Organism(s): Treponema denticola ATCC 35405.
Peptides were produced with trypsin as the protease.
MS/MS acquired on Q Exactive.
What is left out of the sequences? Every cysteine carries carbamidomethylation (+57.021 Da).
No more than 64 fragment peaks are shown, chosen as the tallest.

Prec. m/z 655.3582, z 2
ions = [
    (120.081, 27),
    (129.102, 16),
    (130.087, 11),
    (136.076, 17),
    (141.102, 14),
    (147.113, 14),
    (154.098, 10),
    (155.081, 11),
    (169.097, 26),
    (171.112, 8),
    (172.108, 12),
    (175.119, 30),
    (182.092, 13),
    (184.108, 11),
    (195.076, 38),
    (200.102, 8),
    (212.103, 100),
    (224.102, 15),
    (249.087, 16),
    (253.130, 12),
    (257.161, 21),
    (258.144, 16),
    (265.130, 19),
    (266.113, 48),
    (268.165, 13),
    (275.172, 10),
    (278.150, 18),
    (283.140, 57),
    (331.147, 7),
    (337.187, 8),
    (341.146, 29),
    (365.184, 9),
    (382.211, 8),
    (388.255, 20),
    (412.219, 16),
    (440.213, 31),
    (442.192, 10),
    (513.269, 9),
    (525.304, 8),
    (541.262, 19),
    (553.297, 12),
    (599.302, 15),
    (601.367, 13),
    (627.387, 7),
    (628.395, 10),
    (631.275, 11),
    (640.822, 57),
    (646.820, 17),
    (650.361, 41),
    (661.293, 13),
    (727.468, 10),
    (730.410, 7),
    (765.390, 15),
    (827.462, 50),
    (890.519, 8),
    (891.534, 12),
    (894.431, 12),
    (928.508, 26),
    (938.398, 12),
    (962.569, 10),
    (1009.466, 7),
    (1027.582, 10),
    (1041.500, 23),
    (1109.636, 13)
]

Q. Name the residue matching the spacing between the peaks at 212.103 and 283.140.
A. They sit 71.037 apart, and that matches alanine (A) (residue mass 71.037).

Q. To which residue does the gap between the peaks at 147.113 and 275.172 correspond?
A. Gap: 128.059 | Match: glutamine (Q) | Residue mass: 128.059

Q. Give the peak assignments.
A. y1 at 147.113 | y2 at 275.172 | y3 at 388.255 | y5 at 601.367 | y6 at 730.410 | y7 at 827.462 | y8 at 928.508 | y9 at 1027.582 | b2 at 212.103 | b3 at 283.140 | b4 at 382.211 | y1-H2O at 129.102 | y1-NH3 at 130.087 | y2-H2O at 257.161 | y2-NH3 at 258.144 | b2-NH3 at 195.076 | b3-H2O at 265.130 | b3-NH3 at 266.113 | b4-NH3 at 365.184 | a2 at 184.108 | int PAV at 268.165 | int PEN at 341.146 | int PENV at 440.213 | int TPEN at 442.192 | int PENVL at 553.297

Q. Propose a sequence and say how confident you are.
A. NPAVTPENVLQK
Assignment confidence: 99%

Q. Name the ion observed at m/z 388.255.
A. The annotation at m/z 388.255 is y3, which stands for the last 3 residues (LQK), charge 1+.

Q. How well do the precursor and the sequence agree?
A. The theoretical m/z is 655.3592, which gives an error of -1.5 ppm.

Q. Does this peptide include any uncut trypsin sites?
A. Missed sites: 0.

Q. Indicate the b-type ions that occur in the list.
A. b2, b3 and b4.